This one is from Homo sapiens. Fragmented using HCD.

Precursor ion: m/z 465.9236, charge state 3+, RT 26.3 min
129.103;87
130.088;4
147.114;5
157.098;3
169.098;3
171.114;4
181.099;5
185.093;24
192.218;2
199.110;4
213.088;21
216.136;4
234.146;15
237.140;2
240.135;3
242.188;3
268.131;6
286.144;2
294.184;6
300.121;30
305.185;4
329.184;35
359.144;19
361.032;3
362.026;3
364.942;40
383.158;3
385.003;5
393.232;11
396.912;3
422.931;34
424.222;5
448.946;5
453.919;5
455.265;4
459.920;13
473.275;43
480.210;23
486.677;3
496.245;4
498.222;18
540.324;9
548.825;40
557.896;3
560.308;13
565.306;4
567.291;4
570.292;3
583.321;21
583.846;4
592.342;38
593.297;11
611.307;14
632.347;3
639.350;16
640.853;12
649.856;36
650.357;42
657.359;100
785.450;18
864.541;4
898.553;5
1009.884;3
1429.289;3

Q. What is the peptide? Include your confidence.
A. PDSPTIKPSPAASK (confidence 99%)

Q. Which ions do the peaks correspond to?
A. y1-H2O = 129.103; y1-NH3 = 130.088; y1 = 147.114; internal-PA = 169.098; internal-PT-CO = 171.114; internal-PT-H2O = 181.099; a2 = 185.093; internal-PT = 199.110; b2 = 213.088; y2-H2O = 216.136; y2 = 234.146; y5++ = 237.140; internal-PAA = 240.135; internal-IK = 242.188; internal-SPT-H2O = 268.131; internal-SPT = 286.144; b3 = 300.121; y3 = 305.185; y7++ = 329.184; y8++ = 393.232; internal-PSPAA = 424.222; y5-H2O = 455.265; precursor-H2O+++ = 459.920; y5 = 473.275; b5-H2O = 480.210; b5 = 498.222; y11++ = 548.825; y6 = 560.308; y12++ = 592.342; b6-H2O = 593.297; b6 = 611.307; y7-H2O = 639.350; y13-H2O++ = 640.853; y13++ = 649.856; y13++ iso1 = 650.357; y7 = 657.359; y8 = 785.450

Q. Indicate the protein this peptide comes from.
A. Thioredoxin-dependent peroxide reductase, mitochondrial (PRDX3, P30048), residues 235 to 248.

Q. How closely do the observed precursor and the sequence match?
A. theoretical_mz=465.9208; error=+6.0 ppm.

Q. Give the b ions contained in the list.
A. b2, b3, b5 and b6.